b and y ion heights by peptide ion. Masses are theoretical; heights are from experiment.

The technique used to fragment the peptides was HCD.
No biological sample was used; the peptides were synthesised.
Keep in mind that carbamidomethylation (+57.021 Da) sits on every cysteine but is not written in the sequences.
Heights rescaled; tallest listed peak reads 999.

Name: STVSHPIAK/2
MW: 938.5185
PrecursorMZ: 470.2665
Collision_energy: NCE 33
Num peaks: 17
147.113 420 y1
189.087 320 b2
218.150 300 y2
283.176 50 y5 2+
288.155 30 b3
326.692 80 y6 2+
331.234 30 y3
376.227 90 y7 2+
426.751 60 y8 2+
428.287 999 y4
512.246 90 b5
565.346 140 y5
652.378 629 y6
722.383 60 b7
751.446 460 y7
793.420 60 b8
852.494 30 y8

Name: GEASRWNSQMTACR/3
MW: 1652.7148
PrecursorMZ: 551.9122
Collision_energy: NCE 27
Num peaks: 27
175.119 60 y1
187.071 509 b2
254.121 30 y4 2+
258.108 60 b3
319.641 40 y5 2+
335.150 50 y2
383.670 10 y6 2+
401.186 40 b7 2+
406.187 170 y3
427.186 40 y7 2+
444.702 80 b8 2+
501.242 70 b5
507.234 549 y4
508.731 60 b9 2+
574.251 20 b10 2+
638.275 569 y5
655.298 30 y10 2+
687.321 40 b6
698.814 280 y11 2+
734.333 999 y12 2+
766.333 100 y6
801.364 120 b7
853.365 70 y7
888.396 70 b8
967.408 10 y8
1016.454 80 b9
1147.495 20 b10

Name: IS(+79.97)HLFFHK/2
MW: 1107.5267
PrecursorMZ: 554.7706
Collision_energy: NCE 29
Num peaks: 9
147.113 699 y1
281.090 40 b2
284.172 310 y2
414.729 559 y6 2+
431.240 280 y3
498.229 40 y7 2+
578.309 789 y4
691.393 999 y5
828.452 150 y6

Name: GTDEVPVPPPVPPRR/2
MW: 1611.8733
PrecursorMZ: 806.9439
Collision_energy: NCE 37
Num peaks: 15
175.119 460 y1
274.103 120 b3
403.146 360 b4
409.753 320 y7 2+
458.280 999 y8 2+
502.214 120 b5
525.326 210 y4
556.340 120 y10 2+
599.267 130 b6
605.875 70 y11 2+
670.396 180 y12 2+
721.447 150 y6
818.500 240 y7
915.552 599 y8
1111.673 589 y10

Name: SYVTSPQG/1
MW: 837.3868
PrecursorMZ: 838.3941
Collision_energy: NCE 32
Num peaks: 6
204.098 90 y2
251.103 160 b2
301.151 999 y3
350.171 80 b3
388.183 140 y4
451.219 20 b4